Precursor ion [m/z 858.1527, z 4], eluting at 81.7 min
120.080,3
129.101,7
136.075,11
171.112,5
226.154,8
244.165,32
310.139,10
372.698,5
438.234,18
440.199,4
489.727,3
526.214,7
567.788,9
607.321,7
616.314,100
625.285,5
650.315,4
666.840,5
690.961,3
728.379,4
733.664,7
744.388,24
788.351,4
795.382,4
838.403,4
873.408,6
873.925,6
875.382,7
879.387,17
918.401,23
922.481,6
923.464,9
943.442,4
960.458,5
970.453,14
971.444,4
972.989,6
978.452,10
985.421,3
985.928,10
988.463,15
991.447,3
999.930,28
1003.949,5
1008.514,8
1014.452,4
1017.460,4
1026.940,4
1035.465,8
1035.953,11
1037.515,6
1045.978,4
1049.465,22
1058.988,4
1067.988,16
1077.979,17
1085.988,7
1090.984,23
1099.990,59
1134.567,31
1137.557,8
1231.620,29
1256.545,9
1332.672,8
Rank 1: KPPDPDNDVYDFREM[Oxidation]YVTPPDTDVYSIPK (secure, 99%)
Mods: oxidation on M15
Elemental formula: C154H225N35O52S
Monoisotopic mass: 3428.5759 Da
Protein's organism: Pisum sativum
Interpreted peaks:
mz,ion
616.314,y11^2
1099.990,b18^2
244.165,y2
1134.567,y10
1231.620,y11
999.930,b16^2
918.401,b15^2
1090.984,b18-H2O^2
1049.465,b17^2
438.234,b4
879.387,b8
136.075,imm Y
978.452,b9
310.139,int(PPD)
1256.545,b11
567.788,y10^2
226.154,b2
1332.672,y12
526.214,int(PPDTD)
733.664,b18^3
129.101,y1-H2O
922.481,y8
1037.515,y9
625.285,int(PPDTDV)
666.840,y12^2
650.315,b6
440.199,b8^2
489.727,b9^2
120.080,imm F

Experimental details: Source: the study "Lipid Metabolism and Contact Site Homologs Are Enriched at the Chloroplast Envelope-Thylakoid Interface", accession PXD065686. Derived from Lathyrus oleraceus. Sample details: material: chloroplast membrane fraction; extract: sucrose gradient membrane fraction, in-gel tryptic digest. The proteins had been digested by trypsin. MS/MS acquired on Orbitrap Eclipse.